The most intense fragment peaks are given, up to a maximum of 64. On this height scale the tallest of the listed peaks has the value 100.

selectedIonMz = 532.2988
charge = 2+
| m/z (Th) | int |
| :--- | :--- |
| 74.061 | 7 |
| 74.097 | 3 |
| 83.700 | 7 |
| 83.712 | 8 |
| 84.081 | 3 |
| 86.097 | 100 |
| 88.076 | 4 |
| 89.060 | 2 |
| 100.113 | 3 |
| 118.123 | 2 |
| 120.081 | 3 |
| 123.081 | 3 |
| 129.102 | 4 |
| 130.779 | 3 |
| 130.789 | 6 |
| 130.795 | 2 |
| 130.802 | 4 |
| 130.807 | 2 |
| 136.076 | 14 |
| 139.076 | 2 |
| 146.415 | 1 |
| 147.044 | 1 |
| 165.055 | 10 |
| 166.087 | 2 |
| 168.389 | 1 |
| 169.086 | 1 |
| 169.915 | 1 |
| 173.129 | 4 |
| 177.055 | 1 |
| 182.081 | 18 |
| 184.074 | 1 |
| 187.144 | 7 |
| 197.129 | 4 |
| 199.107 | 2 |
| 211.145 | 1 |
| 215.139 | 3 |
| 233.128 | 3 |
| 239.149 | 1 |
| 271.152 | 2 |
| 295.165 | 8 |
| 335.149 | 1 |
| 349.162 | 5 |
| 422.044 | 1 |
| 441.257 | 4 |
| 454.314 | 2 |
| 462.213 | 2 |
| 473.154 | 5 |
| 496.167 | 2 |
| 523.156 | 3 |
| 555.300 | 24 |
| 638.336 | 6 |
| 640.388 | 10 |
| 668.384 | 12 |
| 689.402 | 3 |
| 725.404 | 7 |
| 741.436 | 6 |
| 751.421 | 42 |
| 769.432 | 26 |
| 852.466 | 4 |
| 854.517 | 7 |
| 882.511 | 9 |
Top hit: NRGINITIY, 0.99
Formula: C47H78N14O14; Calculated mass: 1062.5822 Da; Precursor error: +0.8 ppm; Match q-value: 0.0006; From protein: EF-hand domain-containing protein 1 (EFHC1, Q5JVL4); Residues: 169-177; Taxon: Homo sapiens; Order not fixed by the main ion series: N1-R2, G3-I4
Assignments: 74.061 (immonium T) | 86.097 (immonium L/I) | 136.076 (immonium Y) | 182.081 (y1) | 187.144 (internal IT-CO) | 197.129 (internal IT-H2O) | 215.139 (internal IT) | 271.152 (b2) | 295.165 (y2) | 441.257 (b4) | 555.300 (b5) | 640.388 (a6) | 668.384 (b6) | 741.436 (a7) | 751.421 (b7-H2O) | 769.432 (b7) | 854.517 (a8) | 882.511 (b8)

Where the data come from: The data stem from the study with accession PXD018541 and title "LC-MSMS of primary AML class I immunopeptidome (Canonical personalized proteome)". Taxon: Homo sapiens. Experimental condition: material: leukemic blasts; clinical group: acute myeloid leukemia; extract: MHC class I peptides. No digest: the peptides were measured without adding a protease. The measurements were made on Q Exactive HF.